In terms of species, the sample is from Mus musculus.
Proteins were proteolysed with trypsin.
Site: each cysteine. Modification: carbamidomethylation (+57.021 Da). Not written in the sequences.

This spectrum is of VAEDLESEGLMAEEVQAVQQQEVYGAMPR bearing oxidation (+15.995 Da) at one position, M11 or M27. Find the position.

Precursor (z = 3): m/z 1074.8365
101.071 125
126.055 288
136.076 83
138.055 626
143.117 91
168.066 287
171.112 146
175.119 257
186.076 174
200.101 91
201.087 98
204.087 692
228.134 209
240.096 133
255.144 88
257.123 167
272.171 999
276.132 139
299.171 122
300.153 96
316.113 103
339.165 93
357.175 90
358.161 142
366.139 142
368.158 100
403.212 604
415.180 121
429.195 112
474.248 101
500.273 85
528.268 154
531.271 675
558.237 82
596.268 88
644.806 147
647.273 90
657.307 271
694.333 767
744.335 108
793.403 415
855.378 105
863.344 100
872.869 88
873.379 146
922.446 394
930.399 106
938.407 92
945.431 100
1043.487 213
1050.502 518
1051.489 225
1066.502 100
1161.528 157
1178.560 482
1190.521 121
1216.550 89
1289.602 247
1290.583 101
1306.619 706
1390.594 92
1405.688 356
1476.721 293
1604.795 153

The modification resides on M11; written in full, VAEDLESEGLM(+15.99)AEEVQAVQQQEVYGAMPR. For y5 at 531.271, y6 at 694.333 and y11 at 1306.619, M11 gives a match and placement on M27 gives none.

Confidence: 99%
Peaks accounted for: 175.12 -> y1 | 272.17 -> y2 | 403.21 -> y3 | 474.25 -> y4 | 531.27 -> y5 | 694.33 -> y6 | 793.40 -> y7 | 922.45 -> y8 | 1050.50 -> y9 | 1178.56 -> y10 | 1306.62 -> y11 | 1405.69 -> y12 | 1476.72 -> y13 | 1604.80 -> y14 | 171.11 -> b2 | 300.15 -> b3 | 415.18 -> b4 | 528.27 -> b5 | 657.31 -> b6 | 744.34 -> b7 | 873.38 -> b8 | 930.40 -> b9 | 1043.49 -> b10 | 1190.52 -> b11 | 1390.59 -> b13 | 255.14 -> y2-NH3 | 1161.53 -> y10-NH3 | 1289.60 -> y11-NH3 | 644.81 -> y11-H2O^2 | 855.38 -> b8-H2O | 143.12 -> a2 | 500.27 -> a5 | 200.10 -> int(QA) | 201.09 -> int(AE) | 228.13 -> int(VQ) | 257.12 -> int(QQ) | 299.17 -> int(VQA) | 316.11 -> int(AED) | 339.17 -> int(EVQ-H2O) | 357.18 -> int(EVQ) | 358.16 -> int(EDL) | 429.20 -> int(AEDL) | 101.07 -> immonium Q | 136.08 -> immonium Y